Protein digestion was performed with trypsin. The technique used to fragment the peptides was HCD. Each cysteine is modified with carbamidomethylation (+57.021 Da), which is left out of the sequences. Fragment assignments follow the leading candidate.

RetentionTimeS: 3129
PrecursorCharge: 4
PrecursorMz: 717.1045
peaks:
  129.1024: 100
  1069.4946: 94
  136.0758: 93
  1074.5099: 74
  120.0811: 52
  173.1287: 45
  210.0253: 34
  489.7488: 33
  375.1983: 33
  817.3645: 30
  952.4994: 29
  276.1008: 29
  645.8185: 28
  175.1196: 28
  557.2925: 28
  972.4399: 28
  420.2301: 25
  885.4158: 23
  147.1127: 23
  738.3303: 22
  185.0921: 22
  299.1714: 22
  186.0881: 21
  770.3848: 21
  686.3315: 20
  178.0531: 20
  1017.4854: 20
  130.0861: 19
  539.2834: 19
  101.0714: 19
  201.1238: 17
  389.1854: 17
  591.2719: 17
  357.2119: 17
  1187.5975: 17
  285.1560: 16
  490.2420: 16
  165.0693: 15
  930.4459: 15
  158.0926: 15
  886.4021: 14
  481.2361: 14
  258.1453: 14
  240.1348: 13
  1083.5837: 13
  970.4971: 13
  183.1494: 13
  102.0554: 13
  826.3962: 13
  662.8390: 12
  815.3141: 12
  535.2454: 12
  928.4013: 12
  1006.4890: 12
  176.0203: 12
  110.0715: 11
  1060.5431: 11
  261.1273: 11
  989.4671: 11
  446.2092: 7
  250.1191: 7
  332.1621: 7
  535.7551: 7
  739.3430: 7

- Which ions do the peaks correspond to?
  101.0714 imm(Q); 102.0554 imm(E); 110.0715 imm(H); 129.1024 y1-18; 130.0861 y1-17; 136.0758 imm(Y); 147.1127 y1; 240.1348 int LGS-18; 258.1453 int LGS; 285.1560 int VNA; 299.1714 int NAI; 332.1621 int AIM(+15.99); 357.2119 b3; 389.1854 int IM(+15.99)Q; 420.2301 y3; 446.2092 int NAIM(+15.99); 557.2925 y4; 645.8185 b11(2+); 686.3315 y5; 770.3848 b20(3+); 817.3645 y6; 826.3962 b7-17; 930.4459 y7; 989.4671 b8-17; 1006.4890 b8; 1017.4854 y8; 1074.5099 y9; 1187.5975 y10

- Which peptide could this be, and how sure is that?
  KVEKDENYVNAIM(+15.99)QLGSIMEHCIK
Probability: 99%

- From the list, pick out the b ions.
  b3, b8, b11 and b20.

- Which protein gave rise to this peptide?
  Dynein axonemal intermediate chain 2 (DNAI2, Q9GZS0), residues 99 to 122.

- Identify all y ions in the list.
  y1, y3, y4, y5, y6, y7, y8, y9 and y10.

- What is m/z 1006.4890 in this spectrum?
  m/z 1006.4890: b8, the first 8 residues (KVEKDENY), charge 1+.